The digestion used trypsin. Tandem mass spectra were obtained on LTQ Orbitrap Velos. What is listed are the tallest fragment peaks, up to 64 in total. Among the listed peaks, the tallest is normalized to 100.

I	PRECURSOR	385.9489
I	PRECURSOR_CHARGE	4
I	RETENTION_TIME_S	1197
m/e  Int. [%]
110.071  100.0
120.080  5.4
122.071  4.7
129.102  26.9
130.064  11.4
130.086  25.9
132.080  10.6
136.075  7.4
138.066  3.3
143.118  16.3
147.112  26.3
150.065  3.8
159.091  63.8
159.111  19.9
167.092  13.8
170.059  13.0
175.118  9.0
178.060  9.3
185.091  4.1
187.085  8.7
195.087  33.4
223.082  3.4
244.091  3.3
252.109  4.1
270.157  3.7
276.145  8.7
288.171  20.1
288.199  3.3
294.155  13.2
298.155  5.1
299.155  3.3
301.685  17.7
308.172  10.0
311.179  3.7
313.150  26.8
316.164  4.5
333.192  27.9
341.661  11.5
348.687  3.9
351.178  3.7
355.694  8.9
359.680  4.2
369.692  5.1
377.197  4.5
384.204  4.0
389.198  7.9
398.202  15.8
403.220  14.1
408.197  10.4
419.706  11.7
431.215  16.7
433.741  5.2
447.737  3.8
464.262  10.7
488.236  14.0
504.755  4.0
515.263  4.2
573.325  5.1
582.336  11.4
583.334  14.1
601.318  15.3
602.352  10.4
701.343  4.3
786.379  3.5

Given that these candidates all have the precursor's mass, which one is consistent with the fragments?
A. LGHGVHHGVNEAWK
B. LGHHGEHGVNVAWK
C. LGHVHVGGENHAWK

Option A: LGHGVHHGVNEAWK.

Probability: 99%
Assigned peaks: 110.071 -> imm(H); 129.102 -> y1-H2O; 130.086 -> y1-NH3; 143.118 -> a2; 147.112 -> y1; 159.091 -> imm(W); 167.092 -> int. GH-CO; 195.087 -> int. GH; 244.091 -> int. NE; 252.109 -> int. GHG; 294.155 -> int. HGV; 308.172 -> b3; 316.164 -> y2-NH3; 333.192 -> y2; 351.178 -> int. GHGV; 369.692 -> b7++; 389.198 -> b8-H2O++; 398.202 -> b8++; 408.197 -> int. HGVN; 431.215 -> int. HGVH; 447.737 -> b9++; 464.262 -> b5; 504.755 -> b10++; 515.263 -> y4-H2O; 573.325 -> a6; 601.318 -> b6; 786.379 -> y7-NH3